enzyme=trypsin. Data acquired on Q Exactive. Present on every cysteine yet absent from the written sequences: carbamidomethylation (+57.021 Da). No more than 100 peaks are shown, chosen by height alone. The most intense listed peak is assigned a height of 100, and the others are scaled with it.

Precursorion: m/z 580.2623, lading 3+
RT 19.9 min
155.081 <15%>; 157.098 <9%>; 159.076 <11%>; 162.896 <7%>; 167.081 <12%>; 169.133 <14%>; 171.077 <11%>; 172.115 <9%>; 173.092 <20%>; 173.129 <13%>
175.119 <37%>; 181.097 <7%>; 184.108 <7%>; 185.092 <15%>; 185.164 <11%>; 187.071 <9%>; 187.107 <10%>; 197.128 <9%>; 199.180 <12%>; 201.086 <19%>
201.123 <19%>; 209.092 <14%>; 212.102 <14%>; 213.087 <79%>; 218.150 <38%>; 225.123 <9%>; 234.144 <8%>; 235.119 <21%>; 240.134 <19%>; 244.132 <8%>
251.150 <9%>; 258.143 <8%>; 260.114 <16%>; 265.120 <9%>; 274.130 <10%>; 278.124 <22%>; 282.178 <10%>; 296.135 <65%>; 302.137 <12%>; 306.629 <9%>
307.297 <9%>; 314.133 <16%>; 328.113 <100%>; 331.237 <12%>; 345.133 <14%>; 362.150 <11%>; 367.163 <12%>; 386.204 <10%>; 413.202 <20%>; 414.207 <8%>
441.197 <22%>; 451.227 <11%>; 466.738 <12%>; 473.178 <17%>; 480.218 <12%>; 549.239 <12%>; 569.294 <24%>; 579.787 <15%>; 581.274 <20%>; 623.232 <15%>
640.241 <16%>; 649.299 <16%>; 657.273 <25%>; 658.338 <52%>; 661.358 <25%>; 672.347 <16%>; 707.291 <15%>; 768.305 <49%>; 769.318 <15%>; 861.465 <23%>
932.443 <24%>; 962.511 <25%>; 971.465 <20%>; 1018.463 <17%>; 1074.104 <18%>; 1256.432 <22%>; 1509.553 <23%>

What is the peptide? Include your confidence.
ASHPSCQPDTPDDLKA - 99%

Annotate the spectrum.
| m/z | ion |
|---|---|
| 159.076 | b2 |
| 201.123 | y2-NH3 |
| 218.150 | y2 |
| 278.124 | b3-H2O |
| 296.135 | b3 |
| 314.133 | int PDT |
| 328.113 | int PDD |
| 331.237 | y3 |
| 441.197 | int PDDL |
| 473.178 | int PSCQ |
| 480.218 | b5 |
| 569.294 | int PDDLK |
| 640.241 | b6 |
| 658.338 | y6 |
| 768.305 | b7 |
| 971.465 | y9 |

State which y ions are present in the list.
y2, y3, y6 and y9.

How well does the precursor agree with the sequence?
Compared with the calculated m/z (580.2615), the error amounts to +1.3 ppm.